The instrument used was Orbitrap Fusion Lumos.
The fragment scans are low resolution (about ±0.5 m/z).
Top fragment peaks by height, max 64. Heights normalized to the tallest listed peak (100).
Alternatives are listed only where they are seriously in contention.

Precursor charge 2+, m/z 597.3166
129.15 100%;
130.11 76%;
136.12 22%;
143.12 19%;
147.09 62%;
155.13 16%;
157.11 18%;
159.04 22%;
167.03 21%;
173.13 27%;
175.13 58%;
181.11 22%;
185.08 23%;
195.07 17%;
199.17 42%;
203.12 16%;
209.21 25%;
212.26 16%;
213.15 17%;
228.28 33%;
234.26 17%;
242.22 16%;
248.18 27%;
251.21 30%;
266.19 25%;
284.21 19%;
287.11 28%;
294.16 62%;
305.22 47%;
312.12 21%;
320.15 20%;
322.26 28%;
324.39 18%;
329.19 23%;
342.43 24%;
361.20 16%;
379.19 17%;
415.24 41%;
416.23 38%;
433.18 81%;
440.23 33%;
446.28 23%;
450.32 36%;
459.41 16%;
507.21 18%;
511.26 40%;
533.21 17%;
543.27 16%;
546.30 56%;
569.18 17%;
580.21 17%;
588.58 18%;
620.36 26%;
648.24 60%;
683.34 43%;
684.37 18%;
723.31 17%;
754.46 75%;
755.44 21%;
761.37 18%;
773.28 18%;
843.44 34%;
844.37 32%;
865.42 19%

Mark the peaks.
{"147.09": "y1", "248.18": "y2", "305.22": "y3", "433.18": "y4", "546.30": "y5", "683.34": "y6", "342.43": "y6++", "754.46": "y7", "213.15": "b2", "312.12": "b3", "440.23": "b4", "511.26": "b5", "648.24": "b6", "761.37": "b7", "129.15": "y1-H2O", "865.42": "y8-NH3", "195.07": "b2-H2O", "294.16": "b3-H2O", "185.08": "a2", "284.21": "a3", "620.36": "a6", "588.58": "precursor-H2O++", "684.37": "y6 isotope", "755.44": "y7 isotope"}

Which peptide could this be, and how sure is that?
[-17.0265]-QTVQAHLQGTK
Probability correct: 99%
Runners-up: none close

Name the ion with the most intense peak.
That peak, m/z 129.15, is y1-H2O: the last residue (K), charge 1+ after loss of water.

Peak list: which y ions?
y1, y2, y3, y4, y5, y6 and y7.

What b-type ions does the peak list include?
b2, b3, b4, b5, b6 and b7.